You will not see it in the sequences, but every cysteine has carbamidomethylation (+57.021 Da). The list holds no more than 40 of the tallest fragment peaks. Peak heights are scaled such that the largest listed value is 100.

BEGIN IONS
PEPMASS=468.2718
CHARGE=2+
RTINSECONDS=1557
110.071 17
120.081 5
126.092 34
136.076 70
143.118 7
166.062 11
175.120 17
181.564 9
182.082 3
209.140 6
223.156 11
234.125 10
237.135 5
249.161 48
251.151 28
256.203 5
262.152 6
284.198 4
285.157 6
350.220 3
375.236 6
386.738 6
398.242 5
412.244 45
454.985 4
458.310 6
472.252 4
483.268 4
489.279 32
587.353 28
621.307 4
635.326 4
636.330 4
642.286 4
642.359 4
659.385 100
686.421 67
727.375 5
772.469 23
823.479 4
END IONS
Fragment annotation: y1 175.120; y2 262.152; y3 375.236; y4 489.279; y5 659.385; y6 772.469; y6^2+ 386.738; y4-NH3 472.252; y5-NH3 642.359; a2 249.161; internal-IK[+42.0106]-CO 256.203; internal-IK[+42.0106] 284.198; internal-K[+42.0106]N 285.157; internal-IK[+42.0106]N 398.242; K(ac)-NH3 immonium 126.092; Y immonium 136.076; K(ac) immonium 143.118
Proposed peptides:
* YIK[+42.0106]NISR | 55%
* YLK[+42.0106]NLSR | 40%

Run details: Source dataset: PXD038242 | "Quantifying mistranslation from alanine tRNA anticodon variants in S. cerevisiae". Sample origin: Saccharomyces cerevisiae. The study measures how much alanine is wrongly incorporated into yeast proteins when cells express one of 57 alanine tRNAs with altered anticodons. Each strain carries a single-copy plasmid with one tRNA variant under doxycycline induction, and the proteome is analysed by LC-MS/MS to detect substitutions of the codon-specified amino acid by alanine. The sample: material: cells; medium: medium lacking leucine and uracil. Proteins were cut into peptides with trypsin. MS2 spectra: HCD, acquired on Orbitrap Eclipse.